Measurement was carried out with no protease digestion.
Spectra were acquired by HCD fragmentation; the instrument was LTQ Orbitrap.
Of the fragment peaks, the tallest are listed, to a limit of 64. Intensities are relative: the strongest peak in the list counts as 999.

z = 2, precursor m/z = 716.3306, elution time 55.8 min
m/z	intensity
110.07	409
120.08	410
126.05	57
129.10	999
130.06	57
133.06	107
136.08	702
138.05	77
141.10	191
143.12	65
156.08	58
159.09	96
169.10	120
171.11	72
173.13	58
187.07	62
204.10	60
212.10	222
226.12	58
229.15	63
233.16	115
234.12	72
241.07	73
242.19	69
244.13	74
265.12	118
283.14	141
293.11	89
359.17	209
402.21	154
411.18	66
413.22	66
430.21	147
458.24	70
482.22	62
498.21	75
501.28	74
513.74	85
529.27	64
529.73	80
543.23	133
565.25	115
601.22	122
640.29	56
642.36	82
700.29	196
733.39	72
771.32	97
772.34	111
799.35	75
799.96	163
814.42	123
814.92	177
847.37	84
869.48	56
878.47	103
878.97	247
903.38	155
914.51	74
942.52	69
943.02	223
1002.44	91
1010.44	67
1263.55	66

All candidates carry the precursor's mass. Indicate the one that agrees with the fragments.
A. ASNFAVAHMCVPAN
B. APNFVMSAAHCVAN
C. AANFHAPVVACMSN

The answer is B. b and y ions matched to peaks: 3 for A, 13 for B and 1 for C.

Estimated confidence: almost certain
Assigned peaks:
133.06 → y1
204.10 → y2
543.23 → y5
772.34 → y8
903.38 → y9
1002.44 → y10
1263.55 → y12
169.10 → b2
283.14 → b3
430.21 → b4
529.27 → b5
513.74 → b10++
565.25 → b11++
187.07 → y2-NH3
141.10 → a2
402.21 → a4
501.28 → a5
359.17 → int. PNF
411.18 → int. AHCV
458.24 → int. PNFV
110.07 → H immonium
120.08 → F immonium